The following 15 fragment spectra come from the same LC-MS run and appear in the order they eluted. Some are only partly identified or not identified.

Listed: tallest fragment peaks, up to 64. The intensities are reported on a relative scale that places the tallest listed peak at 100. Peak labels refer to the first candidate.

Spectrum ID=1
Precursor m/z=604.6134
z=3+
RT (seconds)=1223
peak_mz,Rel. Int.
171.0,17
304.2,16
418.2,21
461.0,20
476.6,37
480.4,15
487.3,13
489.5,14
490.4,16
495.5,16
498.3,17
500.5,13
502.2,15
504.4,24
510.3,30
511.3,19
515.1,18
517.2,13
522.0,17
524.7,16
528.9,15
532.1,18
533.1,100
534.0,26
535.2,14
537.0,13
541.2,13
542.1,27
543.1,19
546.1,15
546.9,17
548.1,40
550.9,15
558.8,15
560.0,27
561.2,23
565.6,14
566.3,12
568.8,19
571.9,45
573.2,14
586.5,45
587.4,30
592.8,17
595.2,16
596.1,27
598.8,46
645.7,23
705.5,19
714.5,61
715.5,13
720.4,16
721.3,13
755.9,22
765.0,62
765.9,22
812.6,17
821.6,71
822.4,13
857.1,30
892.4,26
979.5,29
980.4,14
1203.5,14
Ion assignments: 171.0 is b2, 304.2 is y2, 418.2 is y3, 461.0 is b9^2, 476.6 is y13^3, 480.4 is b10-H2O^2, 489.5 is b10^2, 490.4 is y9^2, 515.1 is y4-H2O, 533.1 is y4, 534.0 is y4+i, 548.1 is y15^3, 558.8 is y10^2, 571.9 is y16^3, 598.8 is parent-H2O^3, 645.7 is y12^2, 714.5 is y13^2, 765.0 is y14^2, 821.6 is y15^2, 857.1 is y16^2, 892.4 is y8, 979.5 is y9, 980.4 is y9+i, 1203.5 is y11
Proposed sequence: VALTHSSHSGNSTN(+0.98)NER
Probability correct: 45%
Close rivals: VALTHSSHSGN(+0.98)STNNER (30%); VALTHSSHSGNSTNN(+0.98)ER (20%)

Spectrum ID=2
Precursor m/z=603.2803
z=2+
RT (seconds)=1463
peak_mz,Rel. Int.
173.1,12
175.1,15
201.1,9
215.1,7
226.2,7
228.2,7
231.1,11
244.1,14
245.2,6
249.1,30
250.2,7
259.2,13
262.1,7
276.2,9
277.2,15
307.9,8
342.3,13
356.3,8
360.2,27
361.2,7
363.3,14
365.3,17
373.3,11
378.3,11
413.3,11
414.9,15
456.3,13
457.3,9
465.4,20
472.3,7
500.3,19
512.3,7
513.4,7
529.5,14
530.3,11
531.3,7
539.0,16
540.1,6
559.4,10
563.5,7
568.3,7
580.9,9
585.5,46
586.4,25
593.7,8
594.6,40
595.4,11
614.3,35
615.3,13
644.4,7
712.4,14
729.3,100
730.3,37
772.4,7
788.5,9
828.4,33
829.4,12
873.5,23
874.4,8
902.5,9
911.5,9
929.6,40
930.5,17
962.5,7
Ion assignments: 175.1 is y1, 249.1 is a2, 259.2 is b2-H2O or y2-NH3, 276.2 is y2, 277.2 is b2, 356.3 is y6-H2O^2, 360.2 is b3-H2O, 363.3 is y3, 365.3 is y6^2, 378.3 is b3, 414.9 is y7^2, 465.4 is y8^2, 500.3 is y4, 539.0 is y9^2, 594.6 is parent-H2O^2, 615.3 is y5, 712.4 is y6-NH3, 729.3 is y6, 730.3 is y6+i, 828.4 is y7, 829.4 is y7+i, 902.5 is a8, 911.5 is y8-H2O, 929.6 is y8
Proposed sequence: EFTVNN(+0.98)HSTR
Probability correct: 55%
Close rivals: EFTVN(+0.98)NHSTR (45%)

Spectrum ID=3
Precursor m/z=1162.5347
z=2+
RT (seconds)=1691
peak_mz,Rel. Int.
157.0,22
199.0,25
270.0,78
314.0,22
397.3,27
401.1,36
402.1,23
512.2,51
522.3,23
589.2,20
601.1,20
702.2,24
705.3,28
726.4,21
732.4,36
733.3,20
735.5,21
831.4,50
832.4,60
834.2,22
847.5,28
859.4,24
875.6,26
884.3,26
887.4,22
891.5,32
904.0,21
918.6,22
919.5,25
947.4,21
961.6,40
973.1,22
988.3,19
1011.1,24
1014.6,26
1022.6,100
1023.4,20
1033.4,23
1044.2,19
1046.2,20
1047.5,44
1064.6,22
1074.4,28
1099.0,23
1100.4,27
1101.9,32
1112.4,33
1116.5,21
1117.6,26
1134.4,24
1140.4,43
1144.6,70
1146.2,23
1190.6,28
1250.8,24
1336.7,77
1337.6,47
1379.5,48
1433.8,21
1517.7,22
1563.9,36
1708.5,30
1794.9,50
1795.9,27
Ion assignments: 199.0 is b2-H2O, 270.0 is b3-H2O, 401.1 is b4, 512.2 is b5-NH3, 732.4 is y7, 733.3 is y7+i, 831.4 is y8, 847.5 is a9, 875.6 is b9, 988.3 is b10, 1047.5 is y10, 1116.5 is y11-H2O, 1117.6 is y11-NH3, 1134.4 is y11, 1563.9 is y15, 1794.9 is y18, 1795.9 is y18+i
Proposed sequence: DTAIQSGSDLSNSSEVGNEEVGK as its M+1 isotope
Probability correct: 90%
PTMs: none
Bond coverage: 9 of 22

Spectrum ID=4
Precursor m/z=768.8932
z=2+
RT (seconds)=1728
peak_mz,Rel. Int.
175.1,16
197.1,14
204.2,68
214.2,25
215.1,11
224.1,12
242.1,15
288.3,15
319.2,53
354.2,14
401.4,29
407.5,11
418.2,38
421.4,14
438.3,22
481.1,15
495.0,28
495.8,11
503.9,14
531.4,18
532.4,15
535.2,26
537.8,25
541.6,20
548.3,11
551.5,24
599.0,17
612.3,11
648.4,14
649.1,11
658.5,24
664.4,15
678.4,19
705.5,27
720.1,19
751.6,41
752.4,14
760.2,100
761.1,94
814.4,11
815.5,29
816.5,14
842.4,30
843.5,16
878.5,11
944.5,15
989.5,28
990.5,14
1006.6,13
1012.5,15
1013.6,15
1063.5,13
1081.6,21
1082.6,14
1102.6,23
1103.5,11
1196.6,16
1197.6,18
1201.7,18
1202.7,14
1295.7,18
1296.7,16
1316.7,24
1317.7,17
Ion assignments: 204.2 is y2, 214.2 is a2, 224.1 is b2-H2O, 242.1 is b2, 319.2 is y3, 418.2 is y4, 438.3 is b4-H2O, 503.9 is b8^2, 531.4 is y5, 541.6 is y9^2, 599.0 is y10^2, 648.4 is y11^2, 678.4 is y6, 760.2 is parent-H2O^2, 815.5 is y7, 816.5 is y7+i, 842.4 is b7-NH3, 843.5 is b7-NH3+i, 944.5 is y8, 989.5 is b8-NH3, 990.5 is b8-NH3+i, 1006.6 is b8, 1063.5 is y9-H2O, 1081.6 is y9, 1082.6 is y9+i, 1102.6 is b9-NH3, 1103.5 is b9-NH3+i, 1196.6 is y10, 1201.7 is b10-NH3, 1202.7 is b10-NH3+i, 1295.7 is y11, 1296.7 is y11+i, 1316.7 is b11-NH3, 1317.7 is b11-NH3+i
Proposed sequence: QLVDHEHFLVN(+0.98)GK
Probability correct: 99%
PTMs: deamidation on N11
Bond coverage: 10 of 12

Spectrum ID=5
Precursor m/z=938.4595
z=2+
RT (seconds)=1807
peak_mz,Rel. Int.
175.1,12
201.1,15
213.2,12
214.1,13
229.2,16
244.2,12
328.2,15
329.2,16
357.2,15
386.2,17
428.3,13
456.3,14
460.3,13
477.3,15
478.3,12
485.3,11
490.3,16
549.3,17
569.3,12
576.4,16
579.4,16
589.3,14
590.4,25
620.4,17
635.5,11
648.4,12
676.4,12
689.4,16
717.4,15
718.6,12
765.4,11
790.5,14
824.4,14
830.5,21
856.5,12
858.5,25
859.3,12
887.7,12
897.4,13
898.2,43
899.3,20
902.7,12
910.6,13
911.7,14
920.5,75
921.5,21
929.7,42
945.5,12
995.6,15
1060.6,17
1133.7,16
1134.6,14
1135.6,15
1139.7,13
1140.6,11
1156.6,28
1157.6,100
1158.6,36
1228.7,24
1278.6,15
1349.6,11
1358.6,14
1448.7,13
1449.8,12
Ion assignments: 214.1 is a3, 329.2 is a4, 357.2 is b4, 428.3 is b5, 485.3 is b6, 490.3 is y5, 579.4 is y11^2, 589.3 is y6, 620.4 is a7, 648.4 is b7, 717.4 is y7, 830.5 is y8, 929.7 is parent-H2O^2, 945.5 is y9, 1060.6 is y10, 1139.7 is y11-H2O, 1140.6 is y11-H2O+i, 1157.6 is y11, 1158.6 is y11+i, 1228.7 is y12, 1448.7 is y14, 1449.8 is y14+i
Proposed sequence: AAVDAGYAPN(+0.98)DLQVGQTGK
Probability correct: 98%
PTMs: deamidation on N10
Bond coverage: 11 of 18

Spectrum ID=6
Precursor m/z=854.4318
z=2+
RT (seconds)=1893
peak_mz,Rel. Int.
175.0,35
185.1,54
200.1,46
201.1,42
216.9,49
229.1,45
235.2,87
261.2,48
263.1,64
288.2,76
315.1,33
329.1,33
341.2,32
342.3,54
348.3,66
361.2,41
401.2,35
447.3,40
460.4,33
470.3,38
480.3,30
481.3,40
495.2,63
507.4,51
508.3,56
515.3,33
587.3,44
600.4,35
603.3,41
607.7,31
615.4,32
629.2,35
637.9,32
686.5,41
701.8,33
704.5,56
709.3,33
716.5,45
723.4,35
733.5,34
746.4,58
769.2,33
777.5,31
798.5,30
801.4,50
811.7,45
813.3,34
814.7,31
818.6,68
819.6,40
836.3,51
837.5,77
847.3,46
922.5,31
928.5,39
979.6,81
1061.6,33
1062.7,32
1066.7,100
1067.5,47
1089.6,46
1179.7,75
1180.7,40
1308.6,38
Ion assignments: 235.2 is a2, 261.2 is y2, 263.1 is b2, 348.3 is a3, 603.3 is y5, 704.5 is y6, 777.5 is b7, 818.6 is y7, 819.6 is y7+i, 1089.6 is y10
Proposed sequence: YVLENGTINTNLN(+0.98)NK
Probability correct: 70%
Close rivals: YVLENGTINTN(+0.98)LNNK (20%); YVLENGTINTNLNN(+0.98)K (5%)

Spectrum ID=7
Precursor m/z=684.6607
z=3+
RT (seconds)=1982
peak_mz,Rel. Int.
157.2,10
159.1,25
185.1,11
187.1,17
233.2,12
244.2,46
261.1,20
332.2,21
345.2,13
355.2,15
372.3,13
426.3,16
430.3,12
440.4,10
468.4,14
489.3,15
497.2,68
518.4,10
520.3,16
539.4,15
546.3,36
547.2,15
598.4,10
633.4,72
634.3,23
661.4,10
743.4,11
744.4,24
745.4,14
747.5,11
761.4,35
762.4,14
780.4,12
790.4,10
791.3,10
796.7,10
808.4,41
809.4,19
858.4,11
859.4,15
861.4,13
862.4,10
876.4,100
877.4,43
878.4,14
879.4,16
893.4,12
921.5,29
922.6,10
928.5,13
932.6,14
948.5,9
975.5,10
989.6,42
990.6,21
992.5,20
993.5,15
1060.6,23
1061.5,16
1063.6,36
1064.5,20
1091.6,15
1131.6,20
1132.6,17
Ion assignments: 244.2 is y2, 345.2 is y3, 489.3 is y5, 497.2 is b9^2, 546.3 is y6, 547.2 is y6+i, 633.4 is y7, 634.3 is y7+i, 661.4 is b6, 743.4 is y8-H2O, 744.4 is y8-NH3, 745.4 is y8-NH3+i, 761.4 is y8, 762.4 is y8+i, 808.4 is b7, 809.4 is b7+i, 858.4 is y9-H2O, 859.4 is y9-NH3, 876.4 is y9, 877.4 is y9+i, 893.4 is a8, 921.5 is b8, 922.6 is b8+i, 975.5 is b9-NH3, 989.6 is y10, 990.6 is y10+i, 992.5 is b9, 993.5 is b9+i, 1060.6 is y11, 1061.5 is y11+i, 1063.6 is b10, 1064.5 is b10+i, 1131.6 is y12, 1132.6 is y12+i
Proposed sequence: MKNDN(+0.98)GFIAALDQSGGSTPK
Probability correct: 70%
Close rivals: MKN(+0.98)DNGFIAALDQSGGSTPK (10%); other (20%)

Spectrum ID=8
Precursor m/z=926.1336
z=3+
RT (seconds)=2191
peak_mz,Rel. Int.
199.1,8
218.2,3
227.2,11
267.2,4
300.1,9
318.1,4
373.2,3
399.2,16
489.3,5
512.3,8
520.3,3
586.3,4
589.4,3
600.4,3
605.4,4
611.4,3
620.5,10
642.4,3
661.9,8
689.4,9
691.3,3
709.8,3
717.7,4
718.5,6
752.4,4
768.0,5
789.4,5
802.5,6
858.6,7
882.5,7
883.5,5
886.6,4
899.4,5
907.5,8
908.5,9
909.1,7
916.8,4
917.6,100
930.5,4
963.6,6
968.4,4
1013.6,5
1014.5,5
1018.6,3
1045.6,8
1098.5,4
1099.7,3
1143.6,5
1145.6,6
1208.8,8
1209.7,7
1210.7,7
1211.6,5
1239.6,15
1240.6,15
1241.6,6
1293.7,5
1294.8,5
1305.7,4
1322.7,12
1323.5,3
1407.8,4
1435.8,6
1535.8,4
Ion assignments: 199.1 is a2, 227.2 is b2, 589.4 is b6-H2O, 620.5 is y11^2, 768.0 is b14^2, 882.5 is y8, 930.5 is y16^2, 1013.6 is y9, 1239.6 is y11, 1293.7 is b12, 1294.8 is b12+i
Proposed sequence: ILVPSPHVATYDLQPEMSAYEVADK as its M+3 isotope
Probability correct: 65%
Close rivals: other (35%)

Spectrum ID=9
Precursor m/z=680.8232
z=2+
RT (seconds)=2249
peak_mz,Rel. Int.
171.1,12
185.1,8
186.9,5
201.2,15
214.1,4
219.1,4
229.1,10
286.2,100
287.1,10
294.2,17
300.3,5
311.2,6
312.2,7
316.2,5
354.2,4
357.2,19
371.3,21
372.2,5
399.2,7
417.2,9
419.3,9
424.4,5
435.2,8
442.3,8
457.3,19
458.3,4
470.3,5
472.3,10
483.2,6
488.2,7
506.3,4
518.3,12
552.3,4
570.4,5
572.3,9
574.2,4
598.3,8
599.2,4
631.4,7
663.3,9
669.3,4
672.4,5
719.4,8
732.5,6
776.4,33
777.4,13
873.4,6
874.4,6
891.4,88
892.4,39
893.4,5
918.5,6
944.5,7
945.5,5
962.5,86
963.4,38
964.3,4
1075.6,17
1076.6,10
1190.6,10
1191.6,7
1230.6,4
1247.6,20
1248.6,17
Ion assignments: 171.1 is b2, 286.2 is b3, 294.2 is y2, 371.3 is a4, 399.2 is b4, 442.3 is a5, 457.3 is y3, 458.3 is y3+i, 470.3 is b5, 572.3 is y4, 719.4 is y5, 776.4 is y6, 777.4 is y6+i, 873.4 is y7-H2O, 891.4 is y7, 892.4 is y7+i, 944.5 is y8-H2O, 962.5 is y8, 963.4 is y8+i, 1075.6 is y9, 1076.6 is y9+i, 1190.6 is y10, 1191.6 is y10+i, 1230.6 is y11-NH3, 1247.6 is y11, 1248.6 is y11+i
Proposed sequence: LGDLAN(+0.98)GFDYFK
Probability correct: 95%
PTMs: deamidation on N6
Bond coverage: 10 of 11

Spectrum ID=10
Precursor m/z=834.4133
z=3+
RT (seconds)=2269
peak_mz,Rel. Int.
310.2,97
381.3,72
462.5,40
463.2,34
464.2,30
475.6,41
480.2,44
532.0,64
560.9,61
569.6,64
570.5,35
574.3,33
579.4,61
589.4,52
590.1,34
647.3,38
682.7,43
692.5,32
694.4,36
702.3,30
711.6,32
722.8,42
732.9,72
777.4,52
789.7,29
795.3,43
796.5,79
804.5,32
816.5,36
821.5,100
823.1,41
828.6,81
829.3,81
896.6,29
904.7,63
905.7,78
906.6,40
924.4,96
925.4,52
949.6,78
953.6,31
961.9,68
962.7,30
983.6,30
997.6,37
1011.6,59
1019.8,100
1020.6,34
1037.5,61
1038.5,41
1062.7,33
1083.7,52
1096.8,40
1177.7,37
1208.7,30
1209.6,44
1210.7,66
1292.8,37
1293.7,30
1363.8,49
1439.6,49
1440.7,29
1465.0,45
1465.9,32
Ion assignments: 310.2 is y2, 381.3 is y3, 480.2 is y4, 579.4 is y5, 647.3 is y11^2, 682.7 is y12^2, 692.5 is y6, 694.4 is b6, 732.9 is y13^2, 789.7 is y14^2, 795.3 is b7, 796.5 is y21^3, 821.5 is y7, 828.6 is parent-H2O^3, 896.6 is b16-H2O^2, 904.7 is y16^2, 905.7 is b16^2, 924.4 is b8, 925.4 is b8+i, 949.6 is y8, 961.9 is b17^2 or y17^2, 1011.6 is b18^2, 1019.8 is y18^2, 1037.5 is b9, 1038.5 is b9+i, 1062.7 is y9, 1083.7 is y19^2, 1096.8 is b20^2, 1177.7 is y10, 1209.6 is b11, 1292.8 is y11, 1293.7 is y11+i, 1363.8 is y12, 1439.6 is b13, 1440.7 is b13+i, 1465.0 is y13, 1465.9 is y13+i
Proposed sequence: N(+0.98)GYKDDTELTADDLKEIVVAYK
Probability correct: 90%
PTMs: deamidation on N1
Bond coverage: 18 of 21

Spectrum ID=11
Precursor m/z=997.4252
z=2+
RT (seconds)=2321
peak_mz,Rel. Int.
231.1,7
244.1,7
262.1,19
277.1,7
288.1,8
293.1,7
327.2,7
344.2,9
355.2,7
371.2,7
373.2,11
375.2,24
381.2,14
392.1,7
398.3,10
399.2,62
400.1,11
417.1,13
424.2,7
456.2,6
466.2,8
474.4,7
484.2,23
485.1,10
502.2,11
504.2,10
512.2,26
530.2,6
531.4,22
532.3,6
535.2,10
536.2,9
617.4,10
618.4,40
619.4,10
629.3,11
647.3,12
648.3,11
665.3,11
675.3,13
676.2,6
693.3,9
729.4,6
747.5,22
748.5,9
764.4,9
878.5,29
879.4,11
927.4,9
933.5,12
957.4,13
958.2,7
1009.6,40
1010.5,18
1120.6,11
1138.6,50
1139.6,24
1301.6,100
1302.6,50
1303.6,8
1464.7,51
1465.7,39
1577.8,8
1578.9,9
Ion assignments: 244.1 is y2-H2O, 262.1 is y2, 375.2 is y3, 399.2 is b4-H2O, 417.1 is b4, 456.2 is y4-H2O, 474.4 is y4, 502.2 is a5, 512.2 is b5-H2O, 530.2 is b5, 531.4 is y5, 532.3 is y5+i, 618.4 is y6, 619.4 is y6+i, 665.3 is a6, 675.3 is b6-H2O, 693.3 is b6, 729.4 is y7-H2O, 747.5 is y7, 748.5 is y7+i, 878.5 is y8, 879.4 is y8+i, 1009.6 is y9, 1010.5 is y9+i, 1120.6 is y10-H2O, 1138.6 is y10, 1139.6 is y10+i, 1301.6 is y11, 1302.6 is y11+i, 1464.7 is y12, 1465.7 is y12+i, 1577.8 is y13, 1578.9 is y13+i
Proposed sequence: EGN(+0.98)DLYYEMMESGVIDK
Probability correct: 95%
PTMs: deamidation on N3
Bond coverage: 12 of 16

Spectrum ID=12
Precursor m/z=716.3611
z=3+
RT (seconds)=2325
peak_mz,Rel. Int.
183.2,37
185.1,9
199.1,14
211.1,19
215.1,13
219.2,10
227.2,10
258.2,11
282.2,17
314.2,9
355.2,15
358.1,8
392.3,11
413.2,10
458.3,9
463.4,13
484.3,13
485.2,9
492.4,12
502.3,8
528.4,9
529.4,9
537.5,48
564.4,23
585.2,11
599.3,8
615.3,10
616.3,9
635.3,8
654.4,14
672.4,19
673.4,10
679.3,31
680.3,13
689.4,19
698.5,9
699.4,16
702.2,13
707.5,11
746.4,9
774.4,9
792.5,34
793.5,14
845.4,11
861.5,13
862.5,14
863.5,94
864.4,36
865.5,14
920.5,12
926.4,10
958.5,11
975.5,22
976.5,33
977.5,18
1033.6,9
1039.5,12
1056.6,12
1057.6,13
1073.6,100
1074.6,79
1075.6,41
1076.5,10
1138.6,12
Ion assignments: 227.2 is b2, 392.3 is y3, 463.4 is y4, 484.3 is b4, 537.5 is y10^2, 564.4 is y5, 679.3 is y6, 680.3 is y6+i, 746.4 is b6, 774.4 is y7-H2O, 792.5 is y7, 793.5 is y7+i, 845.4 is y8-H2O, 861.5 is b7, 863.5 is y8, 864.4 is y8+i, 958.5 is b8-NH3, 975.5 is b8, 976.5 is y9, 977.5 is y9+i, 1056.6 is b9-H2O or y10-NH3, 1073.6 is y10
Proposed sequence: ILQEN(+0.98)FDNVPIALDTANMK
Probability correct: 45%
Close rivals: LLQEN(+0.98)FDNVPIALDTANMK (45%)

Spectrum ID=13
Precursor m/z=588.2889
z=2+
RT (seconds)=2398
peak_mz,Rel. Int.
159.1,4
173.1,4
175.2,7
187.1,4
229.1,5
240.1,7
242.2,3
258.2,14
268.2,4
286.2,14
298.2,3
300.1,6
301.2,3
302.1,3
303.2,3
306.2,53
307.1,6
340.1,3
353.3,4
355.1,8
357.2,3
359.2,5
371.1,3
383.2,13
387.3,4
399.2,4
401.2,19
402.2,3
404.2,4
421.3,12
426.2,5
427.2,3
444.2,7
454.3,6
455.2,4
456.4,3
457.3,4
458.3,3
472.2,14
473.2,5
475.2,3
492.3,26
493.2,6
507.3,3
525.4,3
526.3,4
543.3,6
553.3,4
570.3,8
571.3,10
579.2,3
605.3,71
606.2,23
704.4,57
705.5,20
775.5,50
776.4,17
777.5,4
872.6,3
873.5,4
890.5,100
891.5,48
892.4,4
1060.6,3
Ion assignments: 173.1 is b2, 175.2 is y1, 258.2 is a3, 268.2 is b3-H2O, 286.2 is b3, 303.2 is y5^2, 306.2 is y2, 383.2 is b4-H2O, 401.2 is b4, 402.2 is b4+i, 404.2 is y3-NH3, 421.3 is y3, 444.2 is a5, 454.3 is b5-H2O, 472.2 is b5, 473.2 is b5+i, 475.2 is y4-NH3, 492.3 is y4, 493.2 is y4+i, 543.3 is a6, 553.3 is b6-H2O, 571.3 is b6, 605.3 is y5, 606.2 is y5+i, 704.4 is y6, 705.5 is y6+i, 775.5 is y7, 776.4 is y7+i, 873.5 is y8-NH3, 890.5 is y8, 891.5 is y8+i, 1060.6 is y10
Proposed sequence: N(+0.98)GIDAVLADMR
Probability correct: 99%
PTMs: deamidation on N1
Bond coverage: 10 of 10

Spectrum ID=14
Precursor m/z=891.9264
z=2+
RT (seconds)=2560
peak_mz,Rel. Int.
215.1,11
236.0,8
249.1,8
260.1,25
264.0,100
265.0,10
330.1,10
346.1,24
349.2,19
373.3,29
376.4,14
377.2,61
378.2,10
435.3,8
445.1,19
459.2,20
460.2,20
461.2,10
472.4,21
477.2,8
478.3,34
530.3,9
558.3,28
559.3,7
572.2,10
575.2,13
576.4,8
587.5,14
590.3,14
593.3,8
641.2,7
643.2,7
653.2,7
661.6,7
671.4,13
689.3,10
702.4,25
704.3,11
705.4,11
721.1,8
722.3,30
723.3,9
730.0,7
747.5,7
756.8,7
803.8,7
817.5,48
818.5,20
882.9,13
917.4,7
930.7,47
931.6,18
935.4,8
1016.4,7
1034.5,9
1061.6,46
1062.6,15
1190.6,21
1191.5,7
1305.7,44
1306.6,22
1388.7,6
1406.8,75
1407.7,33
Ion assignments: 260.1 is y2, 264.0 is b2, 349.2 is a3, 373.3 is y3, 377.2 is b3, 378.2 is b3+i, 460.2 is b4-H2O, 472.4 is y4, 478.3 is b4, 575.2 is b5-H2O, 587.5 is y5, 593.3 is b5, 702.4 is y6, 704.3 is b6-H2O, 722.3 is b6, 723.3 is b6+i, 817.5 is y7, 818.5 is y7+i, 882.9 is parent-H2O^2, 930.7 is y8, 931.6 is y8+i, 1061.6 is y9, 1062.6 is y9+i, 1190.6 is y10, 1191.5 is y10+i, 1305.7 is y11, 1306.6 is y11+i, 1388.7 is y12-H2O, 1406.8 is y12, 1407.7 is y12+i
Proposed sequence: (+43.01)-GYITDEMLDDDVILK
Probability correct: 85%
Close rivals: other (15%)
PTMs: carbamylation on the N-terminus
Bond coverage: 12 of 14

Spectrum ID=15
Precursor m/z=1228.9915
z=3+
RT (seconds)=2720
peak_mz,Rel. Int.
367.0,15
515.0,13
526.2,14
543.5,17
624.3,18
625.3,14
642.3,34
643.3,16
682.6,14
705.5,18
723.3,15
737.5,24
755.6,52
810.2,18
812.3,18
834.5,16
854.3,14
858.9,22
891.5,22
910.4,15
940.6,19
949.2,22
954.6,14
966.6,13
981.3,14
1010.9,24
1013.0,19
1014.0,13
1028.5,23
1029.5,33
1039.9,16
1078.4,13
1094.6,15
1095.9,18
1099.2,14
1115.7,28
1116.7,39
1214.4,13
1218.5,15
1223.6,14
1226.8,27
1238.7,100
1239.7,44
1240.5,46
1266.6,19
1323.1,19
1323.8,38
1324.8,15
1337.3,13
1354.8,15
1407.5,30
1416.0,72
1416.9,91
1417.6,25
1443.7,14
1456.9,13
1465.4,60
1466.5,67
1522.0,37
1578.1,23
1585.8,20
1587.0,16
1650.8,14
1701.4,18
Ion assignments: 515.0 is y9^2, 624.3 is b7-H2O, 642.3 is b7, 643.3 is b7+i, 705.5 is y6, 737.5 is b8-H2O, 755.6 is b8, 854.3 is b9, 891.5 is y8, 1010.9 is y18^2, 1028.5 is y9, 1115.7 is y20^2, 1223.6 is b24^2, 1238.7 is y11, 1239.7 is y11+i, 1266.6 is y23^2, 1323.1 is y24^2, 1416.0 is y26^2, 1465.4 is y27^2, 1466.5 is y13, 1522.0 is y28^2, 1585.8 is y30^2, 1650.8 is y31^2
Proposed sequence: ALVTEGALVGQNEATPLAIIQQLDPIHADLTQSTR as its M+1 isotope
Probability correct: 45%
Close rivals: ALVTEGALVGQNEATPLALIQQLDPIHADLTQSTR as its M+1 isotope (45%)

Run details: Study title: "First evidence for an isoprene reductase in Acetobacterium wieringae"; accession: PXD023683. The digestion used trypsin. MS/MS on Orbitrap Fusion Lumos, fragmentation by HCD. Fragments were measured at unit resolution, so match them within 0.5 m/z.